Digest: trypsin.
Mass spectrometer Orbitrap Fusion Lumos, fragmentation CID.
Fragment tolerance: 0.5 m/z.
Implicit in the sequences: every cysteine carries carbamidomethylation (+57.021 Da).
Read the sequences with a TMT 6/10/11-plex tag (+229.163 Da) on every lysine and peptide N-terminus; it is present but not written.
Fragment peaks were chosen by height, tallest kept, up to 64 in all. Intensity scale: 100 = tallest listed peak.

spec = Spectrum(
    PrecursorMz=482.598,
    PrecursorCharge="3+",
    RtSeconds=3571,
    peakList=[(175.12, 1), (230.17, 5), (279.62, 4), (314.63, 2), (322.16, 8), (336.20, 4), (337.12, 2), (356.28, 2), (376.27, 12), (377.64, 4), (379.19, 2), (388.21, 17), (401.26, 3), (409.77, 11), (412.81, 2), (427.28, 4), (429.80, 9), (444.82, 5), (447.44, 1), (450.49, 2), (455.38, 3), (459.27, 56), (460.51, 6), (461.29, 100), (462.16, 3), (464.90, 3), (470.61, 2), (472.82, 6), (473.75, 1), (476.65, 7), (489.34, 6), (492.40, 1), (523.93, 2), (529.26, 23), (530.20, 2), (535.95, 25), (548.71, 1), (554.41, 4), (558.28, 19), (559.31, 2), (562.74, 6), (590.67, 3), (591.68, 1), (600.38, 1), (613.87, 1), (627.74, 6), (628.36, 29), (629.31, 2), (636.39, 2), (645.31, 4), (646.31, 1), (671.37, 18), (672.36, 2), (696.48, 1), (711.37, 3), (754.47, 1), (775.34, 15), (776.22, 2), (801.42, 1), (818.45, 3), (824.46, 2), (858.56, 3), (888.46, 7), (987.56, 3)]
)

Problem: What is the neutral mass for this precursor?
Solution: 1444.772 Da, which is the difference m/z − 1.00728 multiplied by 3.

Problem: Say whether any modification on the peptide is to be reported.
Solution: The answer is yes: oxidation on M5.

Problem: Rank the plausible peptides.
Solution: {"PSDVM(ox)LVHFR": "confident, 99%"}

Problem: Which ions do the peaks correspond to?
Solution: y_3^2 (230.17); y_4^2 (279.62); y_2 (322.16); y_5^2 (336.20); b_5^2 (388.21); y_6^2 (409.77); b_6^2 (444.82); y_3 (459.27); b_3 (529.26); b_3 M+1 (530.20); y_4 (558.28); y_4 M+1 (559.31); b_8^2 (562.74); b_4 (628.36); b_4 M+1 (629.31); b_9^2 (636.39); y_5 (671.37); y_5 M+1 (672.36); b_5 (775.34); b_5 M+1 (776.22); y_6 (818.45); b_6 (888.46); b_7 (987.56)

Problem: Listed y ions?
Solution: y2, y3, y4, y5 and y6.